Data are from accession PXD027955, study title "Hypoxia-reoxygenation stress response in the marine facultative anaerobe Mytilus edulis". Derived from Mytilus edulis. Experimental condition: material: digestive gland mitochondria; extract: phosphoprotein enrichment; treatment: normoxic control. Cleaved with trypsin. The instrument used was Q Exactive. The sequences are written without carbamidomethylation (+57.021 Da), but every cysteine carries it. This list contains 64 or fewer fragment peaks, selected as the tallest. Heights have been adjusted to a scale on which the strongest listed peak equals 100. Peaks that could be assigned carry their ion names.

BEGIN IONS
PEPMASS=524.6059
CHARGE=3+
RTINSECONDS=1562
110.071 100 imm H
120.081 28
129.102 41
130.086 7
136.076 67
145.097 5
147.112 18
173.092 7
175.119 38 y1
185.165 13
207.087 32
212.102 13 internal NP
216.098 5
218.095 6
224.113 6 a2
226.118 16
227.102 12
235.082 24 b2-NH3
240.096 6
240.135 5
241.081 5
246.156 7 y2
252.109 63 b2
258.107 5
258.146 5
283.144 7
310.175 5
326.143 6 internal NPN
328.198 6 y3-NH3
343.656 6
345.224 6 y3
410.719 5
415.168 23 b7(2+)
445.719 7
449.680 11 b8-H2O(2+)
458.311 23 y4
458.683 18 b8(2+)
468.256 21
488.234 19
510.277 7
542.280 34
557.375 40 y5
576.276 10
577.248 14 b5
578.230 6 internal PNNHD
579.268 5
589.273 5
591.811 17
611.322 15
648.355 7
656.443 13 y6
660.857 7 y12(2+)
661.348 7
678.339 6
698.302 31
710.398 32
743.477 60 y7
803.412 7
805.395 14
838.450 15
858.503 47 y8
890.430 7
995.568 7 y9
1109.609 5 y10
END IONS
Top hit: HNPNNHDSVVLVAR 0.99
Formula: C66H106N24O21
Monoisotopic mass: 1570.7964 Da
Mass error: -0.4 ppm
Explained intensity: 49%
Protein match: Glycogen debranching enzyme (MEDL_17032, A0A8S3R488)
Residues: 670-683
Measured neutral mass: 1570.796 Da